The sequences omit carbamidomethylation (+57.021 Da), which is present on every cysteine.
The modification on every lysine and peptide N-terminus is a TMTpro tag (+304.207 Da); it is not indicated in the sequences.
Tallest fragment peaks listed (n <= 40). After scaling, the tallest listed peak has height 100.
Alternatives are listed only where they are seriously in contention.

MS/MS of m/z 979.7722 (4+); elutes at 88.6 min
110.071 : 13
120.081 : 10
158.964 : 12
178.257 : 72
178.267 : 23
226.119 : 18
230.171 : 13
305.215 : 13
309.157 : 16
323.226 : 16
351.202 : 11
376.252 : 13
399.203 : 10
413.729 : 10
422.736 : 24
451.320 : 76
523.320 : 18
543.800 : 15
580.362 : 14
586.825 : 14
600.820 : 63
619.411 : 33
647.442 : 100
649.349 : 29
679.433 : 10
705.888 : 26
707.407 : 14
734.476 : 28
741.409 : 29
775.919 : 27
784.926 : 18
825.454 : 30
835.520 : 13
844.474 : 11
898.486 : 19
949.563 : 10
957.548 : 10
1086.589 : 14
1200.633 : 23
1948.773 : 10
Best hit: AFPSHLENPLASVQPGLMSCPQTLSNTSPVK - secure, 99%
Mods: only the fixed ones
Formula: C160[13C]14H281N41[15N]4O52S2
Theoretical neutral mass: 3915.0520 Da
Precursor mass error: +2.0 ppm
Matched intensity: 73%
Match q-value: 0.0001
From protein: Nascent polypeptide-associated complex subunit alpha, muscle-specific form (Naca, P70670)
Residues: 205-235
Protein's organism: Mus musculus
Observed mass: 3915.060 Da
Order not fixed by the main ion series: P3-S4, V13-Q14, P15-S25, P29-V30
Peak labels:
451.320  y1
647.442  y3
734.476  y4
835.520  y5
949.563  y6
376.252  b1
523.320  b2
707.407  b4
422.736  b5^2
957.548  b6
1086.589  b7
543.800  b7^2
1200.633  b8
600.820  b8^2
649.349  b9^2
705.888  b10^2
741.409  b11^2
784.926  b12^2
898.486  b14^2
413.729  b5-H2O^2
775.919  b12-H2O^2
825.454  b13-H2O^2
226.119  internal-QP
399.203  internal-PGLM
110.071  imm H
120.081  imm F
305.215  tag ion

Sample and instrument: Source species: Mus musculus. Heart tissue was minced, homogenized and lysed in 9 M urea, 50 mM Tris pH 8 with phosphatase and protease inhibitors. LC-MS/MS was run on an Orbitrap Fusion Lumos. Experimental condition: material: heart. Digestion: trypsin. Fragmentation: HCD; instrument: Orbitrap Fusion Lumos.